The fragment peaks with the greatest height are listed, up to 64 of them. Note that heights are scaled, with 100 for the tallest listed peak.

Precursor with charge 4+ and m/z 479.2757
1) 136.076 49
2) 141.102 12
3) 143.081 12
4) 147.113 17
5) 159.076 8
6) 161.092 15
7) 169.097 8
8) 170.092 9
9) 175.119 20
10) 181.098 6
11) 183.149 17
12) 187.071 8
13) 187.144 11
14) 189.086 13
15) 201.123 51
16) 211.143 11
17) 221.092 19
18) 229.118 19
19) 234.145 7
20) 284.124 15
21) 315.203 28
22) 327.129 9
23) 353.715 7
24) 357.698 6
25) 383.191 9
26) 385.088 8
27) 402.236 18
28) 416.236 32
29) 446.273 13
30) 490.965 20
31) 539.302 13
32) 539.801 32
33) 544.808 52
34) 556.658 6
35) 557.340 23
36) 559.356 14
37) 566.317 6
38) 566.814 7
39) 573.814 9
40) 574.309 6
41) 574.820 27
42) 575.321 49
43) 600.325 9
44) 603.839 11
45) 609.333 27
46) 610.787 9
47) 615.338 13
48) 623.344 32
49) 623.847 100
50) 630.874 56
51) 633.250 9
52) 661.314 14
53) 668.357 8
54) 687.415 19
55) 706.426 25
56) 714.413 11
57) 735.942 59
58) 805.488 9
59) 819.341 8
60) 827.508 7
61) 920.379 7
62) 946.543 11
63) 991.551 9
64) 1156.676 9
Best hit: VEGGTPLFTLRKTGAAPAK
Chance of being right: 99%
Runners-up: none found
Mods: none
Formula: C86H144N24O25
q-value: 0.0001
Protein's organism: Mus musculus
Measured neutral mass: 1913.074 Da
Identified fragments:
y1+	147.113
a2+	201.123
b2+	229.118
y3+	315.203
y14+++	490.965
y11++	557.340
b17+++	566.317
y12++	630.874
y13++	687.415
y14++	735.942
Further peaks fit a co-eluting peptide: YGEPGEVFINKGK (3+, m/z 479.92): b2+ 221.092, y4+ 446.273, y5+ 559.356, b6+ 633.250, y6+ 706.426, y7+ 805.488, y9+ 991.551

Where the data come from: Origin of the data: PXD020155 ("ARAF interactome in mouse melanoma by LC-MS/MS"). Origin (species): Mus musculus. Recorded for this sample: strain: NRAS-mutated mouse melanoma cells; material: cultured melanoma cells; medium: HAM F-12 with 10% fetal bovine serum; extract: anti-ARAF immunoprecipitation, on-bead tryptic digest. Proteins were cut into peptides with trypsin. The fragmentation method was HCD, and the measurements were made on Q Exactive HF-X.